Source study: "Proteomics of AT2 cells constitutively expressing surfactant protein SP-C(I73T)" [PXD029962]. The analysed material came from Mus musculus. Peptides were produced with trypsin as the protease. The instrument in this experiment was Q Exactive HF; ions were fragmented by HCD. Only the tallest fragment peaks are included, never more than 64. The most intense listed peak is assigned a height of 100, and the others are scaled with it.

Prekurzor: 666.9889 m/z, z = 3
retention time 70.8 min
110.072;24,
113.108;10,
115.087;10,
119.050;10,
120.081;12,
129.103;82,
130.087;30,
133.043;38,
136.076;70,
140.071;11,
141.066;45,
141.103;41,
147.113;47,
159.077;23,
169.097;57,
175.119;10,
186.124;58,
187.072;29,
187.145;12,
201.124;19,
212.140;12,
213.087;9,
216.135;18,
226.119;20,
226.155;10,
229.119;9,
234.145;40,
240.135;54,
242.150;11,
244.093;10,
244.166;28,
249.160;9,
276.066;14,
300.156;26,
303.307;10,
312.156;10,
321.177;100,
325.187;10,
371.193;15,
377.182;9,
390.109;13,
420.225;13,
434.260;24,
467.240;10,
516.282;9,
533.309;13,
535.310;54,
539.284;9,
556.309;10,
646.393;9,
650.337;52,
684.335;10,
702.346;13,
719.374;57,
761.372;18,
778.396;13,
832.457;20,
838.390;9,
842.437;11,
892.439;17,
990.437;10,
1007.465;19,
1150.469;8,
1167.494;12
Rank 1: ADLAK[Carbamidomethyl]YIC[Carbamidomethyl]DNQDTISSK, 90%
Modified residues: carbamidomethylation on K5 and carbamidomethylation on C8 | Bonds covered: 15 of 16 | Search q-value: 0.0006 | Protein match: Albumin (ALB, P02769) | Organism: Bos taurus | Residues the ladder does not order: A1-D2
Assigned peaks:
- y1, 147.11
- y2, 234.15
- y3, 321.18
- y4, 434.26
- y5, 535.31
- y6, 650.34
- y7, 778.40
- y8, 892.44
- y9, 1007.47
- y10, 1167.49
- b2, 187.07
- b3, 300.16
- b4, 371.19
- b5, 556.31
- b6, 719.37
- b7, 832.46
- y1-H2O, 129.10
- y1-NH3, 130.09
- y2-H2O, 216.14
- y7-NH3, 761.37
- y9-NH3, 990.44
- y10-NH3, 1150.47
- b5-NH3, 539.28
- b6-NH3, 702.35
- a2, 159.08
- internal IS, 201.12
- internal DL, 229.12
- internal QD, 244.09
- internal C[Carbamidomethyl]D, 276.07
- internal C[Carbamidomethyl]DN, 390.11
- internal AK[Carbamidomethyl]Y, 420.23
- internal LAK[Carbamidomethyl]Y, 533.31
- imm C(cam), 133.04
- imm Y, 136.08